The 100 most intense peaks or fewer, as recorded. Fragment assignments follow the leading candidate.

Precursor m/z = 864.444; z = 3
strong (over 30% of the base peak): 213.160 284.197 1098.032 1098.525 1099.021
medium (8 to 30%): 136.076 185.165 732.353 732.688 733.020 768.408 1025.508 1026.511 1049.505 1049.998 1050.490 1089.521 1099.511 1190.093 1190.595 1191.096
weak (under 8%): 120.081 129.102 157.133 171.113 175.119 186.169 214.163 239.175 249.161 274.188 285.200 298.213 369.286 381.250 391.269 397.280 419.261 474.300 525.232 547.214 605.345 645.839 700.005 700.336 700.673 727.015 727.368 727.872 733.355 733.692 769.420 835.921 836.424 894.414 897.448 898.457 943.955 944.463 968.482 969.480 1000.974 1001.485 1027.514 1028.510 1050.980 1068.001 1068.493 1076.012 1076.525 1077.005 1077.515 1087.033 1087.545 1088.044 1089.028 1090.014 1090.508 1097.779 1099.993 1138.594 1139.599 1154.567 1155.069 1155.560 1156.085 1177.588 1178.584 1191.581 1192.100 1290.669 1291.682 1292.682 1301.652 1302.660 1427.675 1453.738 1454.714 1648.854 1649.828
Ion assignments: y1 175.119 | y2 274.188 | y4 474.300 | y5 605.345 | y6 768.408 | y7 897.448 | y8 968.482 | y9 1025.508 | y10 1138.594 | y11 1301.652 | y14 1648.854 | y16++ 943.955 | y17++ 1000.974 | y18++ 1049.505 | y19++ 1098.032 | y20++ 1154.567 | y21++ 1190.093 | b2 213.160 | b3 284.197 | b4 397.280 | b11 1177.588 | b12 1290.669 | b13 1453.738 | y19-H2O++ 1089.028 | y19-NH3++ 1089.521 | a2 185.165 | a4 369.286 | int(VA) 171.113 | int(VALP) 381.250 | int(PPNTD(na)) 547.214 | F immonium 120.081 | Y immonium 136.076 | a2 isotope 186.169 | b2 isotope 214.163 | b3 isotope 285.200 | y7 isotope 898.457 | y16++ isotope 944.463 | y8 isotope 969.480 | y9 isotope 1026.511 | y9 2nd isotope 1027.514 | y9 3rd isotope 1028.510 | y18++ isotope 1049.998 | y19-NH3++ isotope 1090.014 | y19-NH3++ 2nd isotope 1090.508 | y19++ isotope 1098.525 | y19++ 2nd isotope 1099.021 | y10 isotope 1139.599 | y20++ isotope 1155.069 | y20++ 2nd isotope 1155.560 | b11 isotope 1178.584 | y21++ isotope 1190.595 | y21++ 2nd isotope 1191.096 | b12 isotope 1291.682 | b12 2nd isotope 1292.682 | y11 isotope 1302.660
Candidate: LVALPPNTDSFLYLGAEYMSIVR + a sodium ion in place of a proton (+21.982 Da) (site open) (0.90)
Measured neutral mass: 2590.310 Da

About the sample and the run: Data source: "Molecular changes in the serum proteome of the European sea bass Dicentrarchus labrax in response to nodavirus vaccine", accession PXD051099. The sample is from Dicentrarchus labrax. The sample: material: blood serum. The peptides result from digestion with trypsin. Measurements were performed with Orbitrap Exploris 480 as the instrument.